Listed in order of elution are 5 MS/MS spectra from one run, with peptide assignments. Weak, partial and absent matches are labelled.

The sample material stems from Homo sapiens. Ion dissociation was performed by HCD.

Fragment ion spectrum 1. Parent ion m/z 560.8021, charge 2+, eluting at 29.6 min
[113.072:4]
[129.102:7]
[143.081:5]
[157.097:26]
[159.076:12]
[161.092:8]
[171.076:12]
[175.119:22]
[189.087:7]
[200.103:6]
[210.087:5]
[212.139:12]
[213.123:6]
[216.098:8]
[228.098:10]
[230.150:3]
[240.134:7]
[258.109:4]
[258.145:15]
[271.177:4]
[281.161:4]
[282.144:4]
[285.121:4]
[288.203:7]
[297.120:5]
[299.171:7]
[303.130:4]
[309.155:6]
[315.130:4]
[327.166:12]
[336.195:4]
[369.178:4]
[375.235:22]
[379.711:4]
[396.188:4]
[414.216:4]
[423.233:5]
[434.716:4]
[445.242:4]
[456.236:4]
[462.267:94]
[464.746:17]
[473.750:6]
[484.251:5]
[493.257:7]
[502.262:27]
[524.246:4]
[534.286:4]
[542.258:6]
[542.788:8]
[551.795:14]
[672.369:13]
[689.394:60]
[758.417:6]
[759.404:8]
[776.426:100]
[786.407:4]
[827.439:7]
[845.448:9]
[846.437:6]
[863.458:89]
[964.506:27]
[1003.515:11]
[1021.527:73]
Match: VGTSSQVSSLR, 0.99
Precursor mass error: +1.1 ppm
Organism: Homo sapiens
Observed mass: 1119.590 Da
Order taken from the database: Q6-V7
Labelled peaks: 129.102 is a2, 157.097 is b2, 159.076 is internal GT, 161.092 is internal TS-CO, 171.076 is internal TS-H2O, 175.119 is y1, 189.087 is internal TS, 216.098 is internal SQ, 230.150 is a3, 240.134 is b3-H2O, 258.145 is b3, 271.177 is y2-NH3, 285.121 is internal SSQ-H2O, 288.203 is y2, 303.130 is internal SSQ, 327.166 is b4-H2O, 336.195 is y6-H2O(2+), 375.235 is y3, 379.711 is y7-H2O(2+), 445.242 is y4-NH3, 462.267 is y4, 473.750 is y9-H2O(2+), 502.262 is y10-H2O(2+), 542.258 is b6-H2O, 551.795 is precursor-H2O(2+), 672.369 is y6-NH3, 689.394 is y6, 758.417 is y7-H2O, 759.404 is y7-NH3, 776.426 is y7, 845.448 is y8-H2O, 846.437 is y8-NH3, 863.458 is y8, 964.506 is y9, 1003.515 is y10-H2O, 1021.527 is y10

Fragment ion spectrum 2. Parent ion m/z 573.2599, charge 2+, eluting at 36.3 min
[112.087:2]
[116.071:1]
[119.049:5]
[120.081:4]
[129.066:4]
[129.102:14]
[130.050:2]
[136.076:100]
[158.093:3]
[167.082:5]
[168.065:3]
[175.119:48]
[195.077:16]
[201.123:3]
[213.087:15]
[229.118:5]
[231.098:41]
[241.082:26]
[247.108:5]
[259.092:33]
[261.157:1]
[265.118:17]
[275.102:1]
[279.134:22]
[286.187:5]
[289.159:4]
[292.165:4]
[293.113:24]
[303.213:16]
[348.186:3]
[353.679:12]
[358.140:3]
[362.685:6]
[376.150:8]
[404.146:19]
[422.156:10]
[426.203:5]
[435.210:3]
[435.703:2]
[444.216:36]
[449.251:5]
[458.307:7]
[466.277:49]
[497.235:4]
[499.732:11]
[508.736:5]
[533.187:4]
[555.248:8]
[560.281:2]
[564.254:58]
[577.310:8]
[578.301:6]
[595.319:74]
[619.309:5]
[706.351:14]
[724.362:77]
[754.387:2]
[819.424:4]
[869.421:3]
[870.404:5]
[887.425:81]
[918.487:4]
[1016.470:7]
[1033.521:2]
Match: EEYEEYKR, 0.99
Precursor mass error: +1.4 ppm
Organism: Homo sapiens
Observed mass: 1144.505 Da
Order taken from the database: none
Labelled peaks: 112.087 is immonium R-NH3, 136.076 is immonium Y, 158.093 is y1-NH3, 175.119 is y1, 231.098 is a2, 241.082 is b2-H2O, 259.092 is b2, 265.118 is internal EY-CO, 275.102 is internal EY-H2O, 286.187 is y2-NH3, 289.159 is y4-H2O(2+), 292.165 is internal YK, 293.113 is internal EY, 303.213 is y2, 353.679 is y5-H2O(2+), 362.685 is y5(2+), 404.146 is b3-H2O, 422.156 is b3, 435.210 is y6-H2O(2+), 435.703 is y6-NH3(2+), 444.216 is y6(2+), 449.251 is y3-NH3, 466.277 is y3, 499.732 is y7-H2O(2+), 508.736 is y7(2+), 533.187 is b4-H2O, 564.254 is precursor-H2O(2+), 577.310 is y4-H2O, 595.319 is y4, 706.351 is y5-H2O, 724.362 is y5, 869.421 is y6-H2O, 870.404 is y6-NH3, 887.425 is y6, 1016.470 is y7

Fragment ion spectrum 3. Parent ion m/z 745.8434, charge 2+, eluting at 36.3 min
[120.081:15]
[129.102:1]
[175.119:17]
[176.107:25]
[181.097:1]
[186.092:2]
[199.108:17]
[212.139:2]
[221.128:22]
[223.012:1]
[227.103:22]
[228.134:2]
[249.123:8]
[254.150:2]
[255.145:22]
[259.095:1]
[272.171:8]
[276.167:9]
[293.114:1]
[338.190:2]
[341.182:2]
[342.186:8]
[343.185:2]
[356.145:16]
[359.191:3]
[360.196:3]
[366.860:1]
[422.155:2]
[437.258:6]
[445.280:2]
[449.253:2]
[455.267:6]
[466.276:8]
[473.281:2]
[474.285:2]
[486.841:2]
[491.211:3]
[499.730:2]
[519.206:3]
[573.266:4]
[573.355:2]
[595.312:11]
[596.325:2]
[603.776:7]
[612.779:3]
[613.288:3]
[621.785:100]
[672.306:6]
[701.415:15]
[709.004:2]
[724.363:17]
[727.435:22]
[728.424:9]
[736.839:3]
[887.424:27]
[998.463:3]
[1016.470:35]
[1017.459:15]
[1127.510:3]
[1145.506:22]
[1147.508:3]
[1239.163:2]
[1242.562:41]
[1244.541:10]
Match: FTPEEYEEYKR, 0.99
Precursor mass error: -0.2 ppm
Organism: Homo sapiens
Observed mass: 1489.672 Da
Order taken from the database: Y9-K10
Labelled peaks: 120.081 is immonium F, 175.119 is y1, 181.097 is internal TP-H2O, 199.108 is internal TP, 221.128 is a2, 227.103 is internal PE, 249.123 is b2, 259.095 is internal EE, 293.114 is internal EY, 356.145 is internal PEE, 422.155 is internal EEY, 449.253 is y3-NH3, 466.276 is y3, 499.730 is y7-H2O(2+), 519.206 is internal PEEY, 573.266 is y8(2+), 595.312 is y4, 612.779 is y9-H2O(2+), 621.785 is y9(2+), 672.306 is y10(2+), 724.363 is y5, 736.839 is precursor-H2O(2+), 887.424 is y6, 998.463 is y7-H2O, 1016.470 is y7, 1127.510 is y8-H2O, 1145.506 is y8, 1242.562 is y9

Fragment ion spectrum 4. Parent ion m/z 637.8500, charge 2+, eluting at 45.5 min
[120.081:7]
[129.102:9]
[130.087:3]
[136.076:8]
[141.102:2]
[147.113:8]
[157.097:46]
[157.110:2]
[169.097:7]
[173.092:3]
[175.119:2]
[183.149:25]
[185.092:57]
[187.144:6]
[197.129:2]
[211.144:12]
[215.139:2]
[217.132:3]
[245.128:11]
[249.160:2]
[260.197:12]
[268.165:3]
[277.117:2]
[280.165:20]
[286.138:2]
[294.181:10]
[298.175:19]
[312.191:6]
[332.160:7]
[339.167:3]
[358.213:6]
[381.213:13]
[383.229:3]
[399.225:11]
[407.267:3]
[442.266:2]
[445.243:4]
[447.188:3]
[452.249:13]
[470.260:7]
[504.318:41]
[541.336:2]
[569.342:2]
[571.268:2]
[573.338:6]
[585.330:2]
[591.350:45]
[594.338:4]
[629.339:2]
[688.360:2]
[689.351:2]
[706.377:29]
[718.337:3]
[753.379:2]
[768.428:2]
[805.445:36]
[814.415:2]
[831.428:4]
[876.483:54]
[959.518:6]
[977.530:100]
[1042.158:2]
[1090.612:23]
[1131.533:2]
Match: SPITAVDSPFLK, 0.90
Precursor mass error: -5.0 ppm
Organism: Homo sapiens
Observed mass: 1273.685 Da
Order taken from the database: none
Labelled peaks: 120.081 is immonium F, 129.102 is y1-H2O, 130.087 is y1-NH3, 147.113 is y1, 157.097 is a2, 173.092 is internal TA, 183.149 is internal PI-CO, 185.092 is b2, 187.144 is internal IT-CO, 197.129 is internal IT-H2O, 211.144 is internal PI, 215.139 is internal IT, 217.132 is internal PF-CO, 245.128 is internal PF, 260.197 is y2, 280.165 is b3-H2O, 286.138 is internal AVD, 294.181 is internal PIT-H2O, 298.175 is b3, 312.191 is internal PIT, 332.160 is internal SPF, 358.213 is internal PFL, 381.213 is b4-H2O, 383.229 is internal PITA, 399.225 is b4, 407.267 is y3, 442.266 is a5, 445.243 is internal SPFL, 447.188 is internal DSPF, 452.249 is b5-H2O, 470.260 is b5, 504.318 is y4, 573.338 is y5-H2O, 585.330 is y11-H2O(2+), 591.350 is y5, 594.338 is y11(2+), 629.339 is precursor-NH3(2+), 688.360 is y6-H2O, 689.351 is y6-NH3, 706.377 is y6, 753.379 is b8-H2O, 805.445 is y7, 876.483 is y8, 959.518 is y9-H2O, 977.530 is y9, 1090.612 is y10

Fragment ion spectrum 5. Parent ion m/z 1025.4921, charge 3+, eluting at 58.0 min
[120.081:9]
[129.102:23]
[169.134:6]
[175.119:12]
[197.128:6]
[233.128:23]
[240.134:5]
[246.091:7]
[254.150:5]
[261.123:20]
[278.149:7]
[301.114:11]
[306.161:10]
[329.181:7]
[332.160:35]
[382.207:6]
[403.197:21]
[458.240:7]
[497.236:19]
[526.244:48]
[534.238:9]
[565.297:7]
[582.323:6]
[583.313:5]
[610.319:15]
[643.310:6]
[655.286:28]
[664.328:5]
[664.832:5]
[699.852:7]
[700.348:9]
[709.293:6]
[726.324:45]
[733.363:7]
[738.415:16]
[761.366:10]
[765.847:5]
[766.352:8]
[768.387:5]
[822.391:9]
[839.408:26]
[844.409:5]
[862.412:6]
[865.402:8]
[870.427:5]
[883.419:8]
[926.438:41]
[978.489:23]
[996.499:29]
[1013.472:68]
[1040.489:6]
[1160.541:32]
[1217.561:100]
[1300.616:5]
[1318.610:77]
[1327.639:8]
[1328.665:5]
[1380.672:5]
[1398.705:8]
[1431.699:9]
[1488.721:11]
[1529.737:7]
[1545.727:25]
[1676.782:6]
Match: Q[+0.9840]EKPVGQDIPYAAMGGLTGFSSLAEGYMR, 0.55 or QEKPVGQ[+0.9840]DIPYAAMGGLTGFSSLAEGYMR, 0.45
Organism: Homo sapiens
Observed mass: 3073.454 Da
Labelled peaks (top candidate): 120.081 is immonium F, 169.134 is internal PV-CO, 175.119 is y1, 197.128 is internal PV, 233.128 is internal PY-CO, 246.091 is internal MGG, 254.150 is internal PVG, 261.123 is internal PY, 301.114 is internal GQD, 306.161 is y2, 329.181 is internal GGLT, 332.160 is internal PYA, 382.207 is internal PVGQ, 403.197 is internal PYAA, 497.236 is internal PVGQD, 526.244 is y4, 534.238 is internal PYAAM, 565.297 is b5-H2O, 583.313 is b5, 610.319 is internal PVGQDI, 655.286 is y5, 664.328 is b12(2+), 664.832 is b12(2+) isotope, 699.852 is b13(2+), 700.348 is b13(2+) isotope, 709.293 is y6-NH3, 726.324 is y6, 768.387 is b7, 822.391 is b16(2+), 839.408 is y7, 865.402 is b8-H2O, 870.427 is b17-NH3(2+), 883.419 is b8, 926.438 is y8, 978.489 is b9-H2O, 996.499 is b9, 1013.472 is y9, 1160.541 is y10, 1217.561 is y11, 1300.616 is y12-H2O, 1318.610 is y12, 1327.639 is b12, 1380.672 is b13-H2O, 1398.705 is b13, 1431.699 is y13, 1488.721 is y14, 1529.737 is b14, 1545.727 is y15, 1676.782 is y16